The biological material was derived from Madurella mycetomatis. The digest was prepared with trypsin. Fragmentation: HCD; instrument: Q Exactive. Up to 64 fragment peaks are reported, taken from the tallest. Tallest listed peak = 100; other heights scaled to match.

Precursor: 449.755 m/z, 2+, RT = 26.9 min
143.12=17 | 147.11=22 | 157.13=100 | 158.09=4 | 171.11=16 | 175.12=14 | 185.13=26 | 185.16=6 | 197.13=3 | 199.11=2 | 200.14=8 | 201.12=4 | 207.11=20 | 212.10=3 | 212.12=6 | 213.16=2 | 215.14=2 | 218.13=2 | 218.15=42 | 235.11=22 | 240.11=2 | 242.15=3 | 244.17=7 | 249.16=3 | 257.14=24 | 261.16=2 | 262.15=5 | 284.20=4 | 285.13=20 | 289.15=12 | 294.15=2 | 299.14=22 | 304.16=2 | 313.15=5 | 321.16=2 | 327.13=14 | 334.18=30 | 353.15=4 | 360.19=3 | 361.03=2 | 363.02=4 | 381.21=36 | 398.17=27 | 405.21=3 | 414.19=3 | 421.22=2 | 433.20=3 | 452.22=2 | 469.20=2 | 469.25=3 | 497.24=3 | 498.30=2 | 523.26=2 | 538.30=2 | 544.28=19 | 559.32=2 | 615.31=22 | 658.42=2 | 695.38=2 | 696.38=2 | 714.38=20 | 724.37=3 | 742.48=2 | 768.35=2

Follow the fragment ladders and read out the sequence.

With m/z 449.755 and charge 2+, the precursor has a neutral mass of 897.495 Da.

y fragments, read from the C-terminus, starting with one water and one proton (19.018):
y1 147.11: +128.09 = K
y2 218.15: +71.04 = A
y3 381.21: +163.06 = Y
y4 544.28: +163.07 = Y
y5 615.31: +71.03 = A
y6 714.38: +99.07 = V
End of the y ladder to MH+: 184.12 = maybe A + L/I; order not shown

b series (read from the N-terminus; start 1.007, a proton):
b2 185.13: +184.12 = maybe A + L/I; order not shown
b3 284.20: +99.07 = V

Combined: {184.12}VAYYAK. These steps give only the mass of each gap.

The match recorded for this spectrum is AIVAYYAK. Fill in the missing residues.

AI accounts for the 184.12 gap (calc. 184.121).
The whole peptide comes to 897.496 Da, against 897.495 measured.

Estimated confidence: 99%
What each peak is: 143.12 [int. VA-CO] | 147.11 [y1] | 157.13 [a2] | 171.11 [int. VA] | 185.13 [b2] | 185.16 [int. IV-CO] | 200.14 [y2-H2O] | 201.12 [y2-NH3] | 207.11 [int. AY-CO] | 213.16 [int. IV] | 218.15 [y2] | 235.11 [int. AY] | 284.20 [b3] | 299.14 [int. YY-CO] | 327.13 [int. YY] | 334.18 [int. VAY] | 381.21 [y3] | 398.17 [int. AYY] | 497.24 [int. VAYY] | 544.28 [y4] | 615.31 [y5] | 714.38 [y6]